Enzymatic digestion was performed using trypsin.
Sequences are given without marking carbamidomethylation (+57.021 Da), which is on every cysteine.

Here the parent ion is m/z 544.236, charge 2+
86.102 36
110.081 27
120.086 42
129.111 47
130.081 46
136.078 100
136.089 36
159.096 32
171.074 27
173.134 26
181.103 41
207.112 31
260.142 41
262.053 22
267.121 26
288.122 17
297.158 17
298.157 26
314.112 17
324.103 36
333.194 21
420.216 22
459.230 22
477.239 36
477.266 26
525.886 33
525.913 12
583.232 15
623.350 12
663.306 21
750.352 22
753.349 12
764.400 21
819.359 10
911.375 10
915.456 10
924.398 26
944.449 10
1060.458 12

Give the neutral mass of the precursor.
1086.457 Da, which is the difference m/z − 1.00728 multiplied by 2.

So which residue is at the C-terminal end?
Lysine [K].

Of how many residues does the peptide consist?
Residues: 8.

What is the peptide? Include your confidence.
* YCTWGSWK (prob. 0.99)

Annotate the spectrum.
130.08 (y1-NH3), 136.08 (Y immonium), 324.10 (b2), 333.19 (y2), 420.22 (y3), 459.23 (y4-H2O), 477.24 (y4), 663.31 (y5), 764.40 (y6), 924.40 (y7)

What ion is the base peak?
m/z 136.078 corresponds to Y immonium, i.e. the immonium ion of tyrosine.

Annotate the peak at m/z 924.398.
That's y7 at m/z 924.398, in other words the last 7 residues (CTWGSWK), charge 1+.

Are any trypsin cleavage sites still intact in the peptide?
Missed sites: 0.

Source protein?
Methyltransferase (AA977_01555, A0A1A9HBD7, Helicobacter pylori), residues 234 to 241 (not unique: other genes encoding it, 12).